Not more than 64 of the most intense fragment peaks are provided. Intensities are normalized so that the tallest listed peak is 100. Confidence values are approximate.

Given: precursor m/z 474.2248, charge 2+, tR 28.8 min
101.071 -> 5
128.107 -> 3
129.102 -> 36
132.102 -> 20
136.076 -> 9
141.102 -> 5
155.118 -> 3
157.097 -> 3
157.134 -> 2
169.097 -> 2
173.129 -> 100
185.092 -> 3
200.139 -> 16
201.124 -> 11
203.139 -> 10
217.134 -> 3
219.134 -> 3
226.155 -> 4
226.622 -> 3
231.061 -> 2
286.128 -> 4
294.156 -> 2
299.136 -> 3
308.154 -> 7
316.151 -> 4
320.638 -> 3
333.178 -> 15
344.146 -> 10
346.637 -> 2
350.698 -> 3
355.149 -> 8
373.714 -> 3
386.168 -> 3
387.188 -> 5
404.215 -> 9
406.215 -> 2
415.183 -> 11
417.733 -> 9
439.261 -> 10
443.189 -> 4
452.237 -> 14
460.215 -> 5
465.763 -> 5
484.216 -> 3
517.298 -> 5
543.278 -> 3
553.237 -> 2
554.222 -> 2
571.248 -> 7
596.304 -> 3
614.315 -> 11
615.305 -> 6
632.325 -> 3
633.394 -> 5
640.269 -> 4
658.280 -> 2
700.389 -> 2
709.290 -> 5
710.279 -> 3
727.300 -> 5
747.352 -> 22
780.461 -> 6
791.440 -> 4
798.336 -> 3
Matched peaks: imm(Q) = 101.07, y(1) = 132.10, a(2) = 157.10, b(2) = 185.09, y(2) = 203.14, b(3) = 299.14, b(4) = 386.17, b(5) = 443.19, b(6)-18 = 553.24, b(6)-17 = 554.22, b(6) = 571.25, b(7)-18 = 640.27, b(7) = 658.28, b(8)-18 = 727.30, b(9)-18 = 798.34
Peptide matches: {"SPNSGQSSAL": "90%"}
Mods: none
Elemental formula: C37H62N12O17
Precursor error: -0.6 ppm
Intensity explained: 15%
Backbone bonds with an ion: 8 of 9
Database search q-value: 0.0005
From protein: Glucocorticoid-induced transcript 1 protein (GLCCI1, Q86VQ1)
Location: 480-489
Taxon: Homo sapiens
Neutral mass: 946.435 Da

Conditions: The specimen is from Homo sapiens. Recorded for this sample: clinical group: metastatic ovarian cancer; extract: HLA class I immunopeptidome. The peptides were analyzed without enzymatic digestion. The peptide ions were fragmented by HCD; the mass spectrometer was Orbitrap Eclipse.